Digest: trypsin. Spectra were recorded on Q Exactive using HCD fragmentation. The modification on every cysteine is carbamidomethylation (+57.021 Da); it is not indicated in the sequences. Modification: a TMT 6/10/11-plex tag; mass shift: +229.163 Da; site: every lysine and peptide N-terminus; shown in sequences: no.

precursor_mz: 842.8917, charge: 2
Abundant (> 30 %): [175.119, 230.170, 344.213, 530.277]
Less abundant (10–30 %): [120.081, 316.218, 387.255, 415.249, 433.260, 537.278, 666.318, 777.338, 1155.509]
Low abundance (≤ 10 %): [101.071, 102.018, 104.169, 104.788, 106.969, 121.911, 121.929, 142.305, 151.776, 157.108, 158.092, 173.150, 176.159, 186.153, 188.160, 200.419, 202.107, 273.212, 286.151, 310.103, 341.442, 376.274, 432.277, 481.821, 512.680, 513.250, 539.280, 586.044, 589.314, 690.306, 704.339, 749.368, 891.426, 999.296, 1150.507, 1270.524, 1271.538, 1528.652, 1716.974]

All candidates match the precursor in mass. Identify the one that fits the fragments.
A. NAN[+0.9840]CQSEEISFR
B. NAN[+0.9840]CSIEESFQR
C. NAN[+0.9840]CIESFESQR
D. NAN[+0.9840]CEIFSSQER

Select B (NAN[+0.9840]CSIEESFQR).

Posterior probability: 99%
Peak identities:
mz,ion
101.071,Imm-Q
120.081,Imm-F
157.108,y1-H2O
158.092,y1-NH3
175.119,y1
230.170,whole tag
286.151,y2-NH3
316.218,a1
344.213,b1
387.255,a2
415.249,b2
513.250,b3-NH3
530.277,b3
537.278,y4
666.318,y5
690.306,b4
777.338,b5
891.426,y7-NH3
1155.509,y9
1270.524,y10